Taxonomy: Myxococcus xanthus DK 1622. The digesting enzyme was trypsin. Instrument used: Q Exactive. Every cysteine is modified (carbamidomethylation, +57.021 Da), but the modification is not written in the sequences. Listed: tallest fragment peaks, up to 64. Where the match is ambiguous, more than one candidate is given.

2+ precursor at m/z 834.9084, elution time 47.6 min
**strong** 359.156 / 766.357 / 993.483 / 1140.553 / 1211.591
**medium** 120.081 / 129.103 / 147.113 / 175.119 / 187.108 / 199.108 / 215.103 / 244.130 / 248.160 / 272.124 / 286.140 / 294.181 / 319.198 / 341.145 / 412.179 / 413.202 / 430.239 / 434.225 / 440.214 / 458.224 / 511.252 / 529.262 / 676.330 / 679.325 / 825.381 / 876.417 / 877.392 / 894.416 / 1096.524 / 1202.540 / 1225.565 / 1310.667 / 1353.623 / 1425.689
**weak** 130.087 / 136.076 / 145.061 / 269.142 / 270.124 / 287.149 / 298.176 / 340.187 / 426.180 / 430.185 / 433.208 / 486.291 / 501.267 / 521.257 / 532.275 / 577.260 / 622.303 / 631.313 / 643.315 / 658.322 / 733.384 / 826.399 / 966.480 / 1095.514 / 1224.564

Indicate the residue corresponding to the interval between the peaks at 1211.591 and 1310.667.
The observed gap, 99.076, agrees with the residue mass of valine (V), 99.068.

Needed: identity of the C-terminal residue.
Lysine, written K.

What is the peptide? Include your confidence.
#1 SGVDVAFVQSGTSDATK (prob. 99%)

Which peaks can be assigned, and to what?
b4 (359.156), y12 (1211.591), y11 (1140.553), y10 (993.483), y8 (766.357), y9 (894.416), y9-NH3 (877.392), b4-H2O (341.145), y7 (679.325), b3 (244.130), b5 (458.224), immonium F (120.081), internal VD (215.103), b6 (529.262), y1 (147.113), y1-H2O (129.103), internal VD-CO (187.108), internal DVA (286.140), b7 (676.330), b6-H2O (511.252), internal GVD (272.124), y3 (319.198), y14 (1425.689), y4 (434.225), y13 (1310.667), b5-H2O (440.214), y2 (248.160), y5 (521.257), b7-H2O (658.322), a6 (501.267), y1-NH3 (130.087), precursor-NH3++ (826.399), b2 (145.061), internal DVAF (433.208), y6 (622.303)